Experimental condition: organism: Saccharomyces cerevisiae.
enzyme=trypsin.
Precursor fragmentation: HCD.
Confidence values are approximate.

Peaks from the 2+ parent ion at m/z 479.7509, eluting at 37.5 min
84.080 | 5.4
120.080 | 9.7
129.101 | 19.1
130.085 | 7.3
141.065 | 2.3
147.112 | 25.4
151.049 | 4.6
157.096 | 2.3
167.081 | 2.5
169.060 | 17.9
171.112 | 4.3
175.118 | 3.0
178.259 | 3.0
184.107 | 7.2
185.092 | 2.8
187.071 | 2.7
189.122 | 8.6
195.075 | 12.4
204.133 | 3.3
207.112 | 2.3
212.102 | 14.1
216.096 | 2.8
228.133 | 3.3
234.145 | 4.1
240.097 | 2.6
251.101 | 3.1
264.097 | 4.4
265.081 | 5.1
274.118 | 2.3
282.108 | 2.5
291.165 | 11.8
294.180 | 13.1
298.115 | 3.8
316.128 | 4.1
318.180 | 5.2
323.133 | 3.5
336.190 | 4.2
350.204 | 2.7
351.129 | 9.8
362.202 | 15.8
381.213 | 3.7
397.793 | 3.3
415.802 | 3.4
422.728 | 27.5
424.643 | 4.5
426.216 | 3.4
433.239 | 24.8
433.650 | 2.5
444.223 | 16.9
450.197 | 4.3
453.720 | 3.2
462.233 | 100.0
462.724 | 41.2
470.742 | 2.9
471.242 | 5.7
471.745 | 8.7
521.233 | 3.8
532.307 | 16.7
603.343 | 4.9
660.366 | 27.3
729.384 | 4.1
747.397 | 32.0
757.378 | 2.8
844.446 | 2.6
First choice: NPSGAVAAGSK (very strong)
Theoretical neutral mass: 957.4880 Da | Precursor mass error: -0.7 ppm | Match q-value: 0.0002 | Neutral mass: 957.487 Da | Order not fixed by the main ion series: none
Marked peaks:
Imm-K-NH3: 84.08
y_1-H2O: 129.10
y_1-NH3: 130.09
y_1: 147.11
PS-CO internal: 157.10
PS-H2O internal: 167.08
AV internal: 171.11
a_2: 184.11
PS internal: 185.09
b_2-NH3: 195.08
b_2: 212.10
SGA internal: 216.10
GAV internal: 228.13
y_2: 234.15
b_3-NH3: 282.11
y_3: 291.17
y_4: 362.20
y_10 2+: 422.73
y_5: 433.24
precursor-H2O 2+: 470.74
y_6: 532.31
y_7: 603.34
y_8: 660.37
y_9-H2O: 729.38
y_9: 747.40
y_10: 844.45